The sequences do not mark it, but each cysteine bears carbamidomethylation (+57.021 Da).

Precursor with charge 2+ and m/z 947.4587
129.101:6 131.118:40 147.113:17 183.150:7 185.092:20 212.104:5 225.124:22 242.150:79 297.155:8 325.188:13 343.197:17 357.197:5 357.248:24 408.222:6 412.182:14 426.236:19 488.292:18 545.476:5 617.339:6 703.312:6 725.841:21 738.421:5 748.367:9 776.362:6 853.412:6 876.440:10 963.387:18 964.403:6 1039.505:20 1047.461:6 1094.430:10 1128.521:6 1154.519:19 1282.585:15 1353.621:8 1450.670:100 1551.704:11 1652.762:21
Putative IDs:
#1 LQTTPAQDYQMEMPIK (0.99)
Error: +0.9 ppm
Cleavages seen: 13 of 15
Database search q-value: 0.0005
From protein: Probable membrane protein YdgA-like (lpg0541, Q5ZY32)
Taxon: Legionella pneumophila
Residues whose order the peaks leave open: L1-Q2, P14-I15
Fragment matches: 1450.670 y12, 242.150 b2, 357.248 y3, 225.124 b2-NH3, 725.841 y12 2+, 1652.762 y14, 1039.505 y8, 426.236 b4-H2O, 1154.519 y9, 488.292 y4, 147.113 y1, 343.197 b3, 1282.585 y10, 412.182 PAQD internal, 325.188 b3-H2O, 1551.704 y13, 876.440 y7, 748.367 y6, 297.155 PAQ internal, 1353.621 y11, 617.339 y5, 776.362 y13 2+, 1128.521 b10-H2O, 129.101 y1-H2O

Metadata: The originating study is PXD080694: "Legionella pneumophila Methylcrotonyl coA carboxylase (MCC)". The study's record names Legionella pneumophila subsp. pneumophila and Legionella pneumophila subsp. pneumophila str. Philadelphia 1. Endogenous methylcrotonyl-CoA carboxylase from Legionella pneumophila was purified by affinity chromatography and resolved by SDS-PAGE. Excised gel bands were analysed by mass spectrometry to confirm the protein components identified in the cryo-EM structure. Proteolysis: trypsin. The mass spectrometer was Orbitrap Exploris 240.